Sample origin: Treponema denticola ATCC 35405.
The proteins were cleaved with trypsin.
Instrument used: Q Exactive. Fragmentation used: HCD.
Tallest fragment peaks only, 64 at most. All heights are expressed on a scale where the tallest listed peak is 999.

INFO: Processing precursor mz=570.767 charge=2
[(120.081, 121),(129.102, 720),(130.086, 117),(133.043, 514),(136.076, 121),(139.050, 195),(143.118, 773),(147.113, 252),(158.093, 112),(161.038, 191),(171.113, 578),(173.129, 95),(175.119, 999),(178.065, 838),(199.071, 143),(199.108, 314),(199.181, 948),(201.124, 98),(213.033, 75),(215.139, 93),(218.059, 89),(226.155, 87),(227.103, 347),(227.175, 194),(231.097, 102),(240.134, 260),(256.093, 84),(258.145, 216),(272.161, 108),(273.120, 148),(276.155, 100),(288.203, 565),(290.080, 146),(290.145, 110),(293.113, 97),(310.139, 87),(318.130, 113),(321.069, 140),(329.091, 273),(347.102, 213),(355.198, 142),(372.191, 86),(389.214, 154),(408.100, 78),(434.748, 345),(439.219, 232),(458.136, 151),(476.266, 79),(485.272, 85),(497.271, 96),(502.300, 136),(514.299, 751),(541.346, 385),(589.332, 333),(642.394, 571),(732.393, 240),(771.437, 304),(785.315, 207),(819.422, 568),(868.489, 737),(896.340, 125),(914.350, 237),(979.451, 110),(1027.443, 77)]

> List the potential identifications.
LLEGC(+57.02)EYEK
Estimated confidence: almost certain, 99%
Lower-ranked matches: none close

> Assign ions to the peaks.
y1 (147.113); y2 (276.155); y3 (439.219); y6 (785.315); y7 (914.350); y8 (1027.443); b2 (227.175); y1-H2O (129.102); y1-NH3 (130.086); y2-H2O (258.145); y7-H2O (896.340); a2 (199.181); imm. C(cam) (133.043); imm. Y (136.076)
Probable second peptide in the scan: GLTPEKPELR [z=2] - b2 (171.113); y1 (175.119); b3 (272.161); y2 (288.203); y4 (514.299); y5 (642.394); y6 (771.437); y7 (868.489)